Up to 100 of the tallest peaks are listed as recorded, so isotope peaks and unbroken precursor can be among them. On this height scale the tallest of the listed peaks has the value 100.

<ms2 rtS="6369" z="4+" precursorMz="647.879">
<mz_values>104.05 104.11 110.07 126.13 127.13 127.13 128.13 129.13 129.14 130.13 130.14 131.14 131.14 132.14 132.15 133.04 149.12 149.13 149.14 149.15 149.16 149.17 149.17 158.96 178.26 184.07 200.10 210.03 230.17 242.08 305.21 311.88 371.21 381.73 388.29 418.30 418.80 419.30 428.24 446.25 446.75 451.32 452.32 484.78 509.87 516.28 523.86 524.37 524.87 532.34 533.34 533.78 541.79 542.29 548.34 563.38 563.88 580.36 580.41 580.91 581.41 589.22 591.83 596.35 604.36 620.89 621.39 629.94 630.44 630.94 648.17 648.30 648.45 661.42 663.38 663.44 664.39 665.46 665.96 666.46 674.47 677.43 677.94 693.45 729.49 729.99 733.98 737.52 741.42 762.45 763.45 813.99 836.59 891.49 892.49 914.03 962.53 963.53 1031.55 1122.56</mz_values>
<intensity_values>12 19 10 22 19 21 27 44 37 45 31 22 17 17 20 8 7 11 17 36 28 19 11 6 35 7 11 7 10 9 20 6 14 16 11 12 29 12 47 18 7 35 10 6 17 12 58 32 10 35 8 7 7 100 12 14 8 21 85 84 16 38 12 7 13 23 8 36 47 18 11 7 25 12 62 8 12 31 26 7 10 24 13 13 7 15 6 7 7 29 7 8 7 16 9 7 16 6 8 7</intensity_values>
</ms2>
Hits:
#1 [+304.2071]-LNMVEAC[+57.0215]LLDK[+304.2071]LEK[+304.2071] (prob. 99%)
Elemental formula: C96[13C]21H201N21[15N]6O32S2; Calculated mass: 2587.4899 Da; Explained intensity: 40%; From protein: Gamma-interferon-inducible lysosomal thiol reductase (Ifi30, Q9ESY9); Taxon: Mus musculus; Observed mass: 2587.487 Da; Order not shown by the fragments: none
Assignments: 104.05: imm(M), 126.13: tag reporter, 127.13: tag reporter, 127.13: tag reporter, 128.13: tag reporter, 129.13: tag reporter, 129.14: tag reporter, 130.13: tag reporter, 130.14: tag reporter, 131.14: tag reporter, 131.14: tag reporter, 132.14: tag reporter, 132.15: tag reporter, 133.04: imm(C(cam)), 305.21: tag ion, 418.30: b1, 451.32: y1, 452.32: y1 iso1, 532.34: b2, 533.34: b2 iso1, 563.38: y4²⁺, 563.88: y4²⁺ iso1, 580.36: y2, 620.89: y5²⁺, 621.39: y5²⁺ iso1, 661.42: internal-LDK[+304.2071], 663.38: b3, 664.39: b3 iso1, 677.43: y6²⁺, 677.94: y6²⁺ iso1, 693.45: y3, 733.98: y7²⁺, 762.45: b4, 763.45: b4 iso1, 813.99: y8²⁺, 891.49: b5, 892.49: b5 iso1, 914.03: y10²⁺, 962.53: b6, 963.53: b6 iso1, 1122.56: b7

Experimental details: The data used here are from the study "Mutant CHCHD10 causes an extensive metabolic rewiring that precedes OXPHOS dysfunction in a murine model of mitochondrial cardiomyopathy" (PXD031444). Species sampled: Mus musculus. Recorded for this sample: material: heart. Proteins were cut into peptides with trypsin. Instrument = Orbitrap Fusion Lumos; fragmentation = HCD.